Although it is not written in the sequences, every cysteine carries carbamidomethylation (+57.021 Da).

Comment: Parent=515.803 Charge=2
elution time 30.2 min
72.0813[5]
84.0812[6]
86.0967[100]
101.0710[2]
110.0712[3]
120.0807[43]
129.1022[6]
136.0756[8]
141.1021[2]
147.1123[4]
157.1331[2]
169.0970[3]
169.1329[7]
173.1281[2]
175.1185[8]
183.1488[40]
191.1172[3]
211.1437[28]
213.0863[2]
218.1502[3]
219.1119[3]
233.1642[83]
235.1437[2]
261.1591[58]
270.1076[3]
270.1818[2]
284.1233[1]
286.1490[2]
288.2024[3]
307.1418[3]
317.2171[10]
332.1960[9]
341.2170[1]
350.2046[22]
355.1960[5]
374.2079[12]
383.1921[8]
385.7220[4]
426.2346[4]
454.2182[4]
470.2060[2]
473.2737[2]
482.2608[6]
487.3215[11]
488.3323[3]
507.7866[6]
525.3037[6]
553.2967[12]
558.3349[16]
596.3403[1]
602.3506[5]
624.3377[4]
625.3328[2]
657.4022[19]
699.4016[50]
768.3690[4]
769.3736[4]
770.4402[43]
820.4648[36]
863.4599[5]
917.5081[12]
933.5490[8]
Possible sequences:
  IFAPDGIVAK (confident, 99%)
PTMs: none
Elemental formula: C49H79N11O13
Calculated mass: 1029.5859 Da
Matched intensity: 67%
Cleavages seen: 8 of 9
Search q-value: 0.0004
Organism: Nezara viridula
Observed mass: 1029.591 Da
Order not fixed by the main ion series: G6-I7
Explained peaks: y1 +K = 147.1123, y2 +A = 218.1502, y3 +V = 317.2171, y5 +GI = 487.3215, y6 +D = 602.3506, y7 +P = 699.4016, y7^2 = 350.2046, y8 +A = 770.4402, y8^2 = 385.7220, y9 +F = 917.5081, b2 +IF = 261.1591, b3 +A = 332.1960, y1-H2O = 129.1022, a2 = 233.1642, int AP-CO = 141.1021, int AP = 169.0970, int FA-CO = 191.1172, int PD = 213.0863, int FA = 219.1119, int PDG = 270.1076, int GIV = 270.1818, int APD = 284.1233, int GIVA = 341.2170, int PDGI = 383.1921, int PDGIV = 482.2608, int PDGIVA = 553.2967, imm. V = 72.0813, imm. K-NH3 = 84.0812, imm. L/I = 86.0967, imm. F = 120.0807

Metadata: The sample analysed here came from Nezara viridula. Experimental condition: material: salivary glands; sex and stage: mature female; extract: soluble protein extract, trypsin digest. Enzyme: trypsin. The data come from Q Exactive Plus.